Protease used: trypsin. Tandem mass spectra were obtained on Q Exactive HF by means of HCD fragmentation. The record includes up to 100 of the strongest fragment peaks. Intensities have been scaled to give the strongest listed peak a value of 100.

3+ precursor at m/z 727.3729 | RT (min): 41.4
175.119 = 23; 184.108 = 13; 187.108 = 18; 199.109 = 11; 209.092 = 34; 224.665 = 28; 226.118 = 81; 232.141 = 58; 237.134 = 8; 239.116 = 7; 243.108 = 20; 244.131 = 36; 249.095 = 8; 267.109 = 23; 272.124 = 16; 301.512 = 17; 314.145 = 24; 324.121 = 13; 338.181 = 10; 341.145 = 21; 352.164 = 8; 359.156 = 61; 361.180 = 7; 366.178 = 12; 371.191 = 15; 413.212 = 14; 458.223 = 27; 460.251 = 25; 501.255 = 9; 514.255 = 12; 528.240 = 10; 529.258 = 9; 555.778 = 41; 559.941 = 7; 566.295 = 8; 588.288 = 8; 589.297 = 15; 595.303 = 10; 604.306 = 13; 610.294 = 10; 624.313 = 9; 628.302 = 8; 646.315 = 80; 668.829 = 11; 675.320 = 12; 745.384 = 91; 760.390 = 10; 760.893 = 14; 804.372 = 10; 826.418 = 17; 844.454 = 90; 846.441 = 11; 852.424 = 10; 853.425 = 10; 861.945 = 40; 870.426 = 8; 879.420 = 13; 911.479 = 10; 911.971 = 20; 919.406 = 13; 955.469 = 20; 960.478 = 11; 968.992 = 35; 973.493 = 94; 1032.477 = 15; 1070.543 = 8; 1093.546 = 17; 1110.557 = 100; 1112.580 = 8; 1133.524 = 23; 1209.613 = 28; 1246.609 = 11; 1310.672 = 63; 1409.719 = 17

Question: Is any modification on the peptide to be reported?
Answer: No, there is none to report.

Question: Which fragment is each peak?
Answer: y1 +R 175.119 | y2 +G 232.141 | y3 +E 361.180 | y4 +V 460.251 | y5 +E 589.297 | y6 +G 646.315 | y7 +V 745.384 | y8 +V 844.454 | y9 +E 973.493 | y10 +H 1110.557 | y10^2 555.778 | y11 +V 1209.613 | y12 +T 1310.672 | y13 +V 1409.719 | y15^2 +NQ 826.418 | y16^2 +A 861.945 | y17^2 +V 911.479 | y18^2 +D 968.992 | b2 +DK 244.131 | b3 +D 359.156 | b4 +V 458.223 | b5 +A 529.258 | b8 +NQV 870.426 | b10 +TV 1070.543 | b11^2 +H 604.306 | b12^2 +E 668.829 | y6-18 628.302 | y9-18 955.469 | y10-17 1093.546 | y14-18^2 760.390 | y14-17^2 760.893 | y16-17^2 853.425 | y18-17^2 960.478 | b2-18 226.118 | b3-18 341.145 | b8-18 852.424 | b11-18^2 595.303 | internal VH 237.134 | internal HE-28 239.116 | internal NQ 243.108 | internal HE 267.109 | internal ANQ 314.145 | internal TVH 338.181 | internal VHE 366.178 | internal VANQ 413.212

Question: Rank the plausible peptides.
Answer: DKDVANQVTVHEVVGEVEGR - 0.99

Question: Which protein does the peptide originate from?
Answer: Ribose-phosphate pyrophosphokinase (prs, A0ABY6I6D7), residues 204 to 223.

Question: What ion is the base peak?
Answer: That's y10 at m/z 1110.557, in other words the last 10 residues (HEVVGEVEGR), charge 1+.

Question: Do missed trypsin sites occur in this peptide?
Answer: 1 missed, following K2.

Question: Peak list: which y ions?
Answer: y1, y2, y3, y4, y5, y6, y7, y8, y9, y10, y11, y12, y13, y15, y16, y17 and y18.